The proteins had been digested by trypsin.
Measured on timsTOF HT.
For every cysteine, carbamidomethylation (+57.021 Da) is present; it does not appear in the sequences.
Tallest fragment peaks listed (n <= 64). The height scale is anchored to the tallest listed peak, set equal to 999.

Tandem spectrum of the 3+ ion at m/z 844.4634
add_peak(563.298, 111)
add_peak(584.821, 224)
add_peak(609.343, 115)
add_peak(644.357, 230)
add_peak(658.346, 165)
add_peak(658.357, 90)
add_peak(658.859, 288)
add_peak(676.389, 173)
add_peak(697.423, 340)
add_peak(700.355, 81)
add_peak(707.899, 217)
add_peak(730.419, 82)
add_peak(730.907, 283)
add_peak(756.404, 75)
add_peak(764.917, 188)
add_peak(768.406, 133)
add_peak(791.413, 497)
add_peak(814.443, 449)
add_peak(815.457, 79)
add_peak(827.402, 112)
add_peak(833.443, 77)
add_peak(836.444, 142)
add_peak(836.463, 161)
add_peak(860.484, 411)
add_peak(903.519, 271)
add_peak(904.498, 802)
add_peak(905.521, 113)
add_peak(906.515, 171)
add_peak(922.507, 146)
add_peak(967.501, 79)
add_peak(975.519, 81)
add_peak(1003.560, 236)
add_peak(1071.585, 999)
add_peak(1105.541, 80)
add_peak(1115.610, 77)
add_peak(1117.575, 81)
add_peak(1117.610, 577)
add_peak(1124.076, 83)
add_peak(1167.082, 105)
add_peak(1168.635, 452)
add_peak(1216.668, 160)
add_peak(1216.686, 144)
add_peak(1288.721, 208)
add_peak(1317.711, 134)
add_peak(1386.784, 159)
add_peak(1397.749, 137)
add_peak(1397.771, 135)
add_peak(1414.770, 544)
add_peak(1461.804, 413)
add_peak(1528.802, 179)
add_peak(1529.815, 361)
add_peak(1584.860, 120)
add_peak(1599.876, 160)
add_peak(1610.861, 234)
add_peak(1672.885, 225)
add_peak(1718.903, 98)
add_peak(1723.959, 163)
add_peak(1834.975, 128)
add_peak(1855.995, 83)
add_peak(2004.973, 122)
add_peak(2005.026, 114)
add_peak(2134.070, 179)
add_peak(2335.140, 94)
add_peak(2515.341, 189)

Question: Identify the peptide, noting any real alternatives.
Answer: KEVINLYPNPFVNVIN[+0.9840]ITDISK
ID confidence: 0.99
Alternative assignments: -

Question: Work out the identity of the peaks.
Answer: 563.298 y5+, 584.821 b10++, 658.357 b11++, 676.389 y6+, 697.423 b6+, 707.899 b12++, 730.907 y13++, 756.404 b13-NH3++, 764.917 b13++, 791.413 y7+, 814.443 b14++, 836.444 y15++, 860.484 b7+, 904.498 y8+, 1003.560 y9+, 1071.585 b9+, 1117.610 y10+, 1168.635 b10+, 1216.686 y11+, 1386.784 a12+, 1397.749 b12-NH3+, 1414.770 b12+, 1528.802 b13+, 1610.861 b14-NH3+, 1723.959 b15-NH3+, 1834.975 y16+, 1855.995 b16+

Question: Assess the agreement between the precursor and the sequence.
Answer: Since the calculated m/z is 844.4634, the error works out to 0.0 ppm.

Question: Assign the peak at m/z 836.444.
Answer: The ion observed at m/z 836.444 is y15++. It represents the last 15 residues (PNPFVNVINITDISK), charge 2+.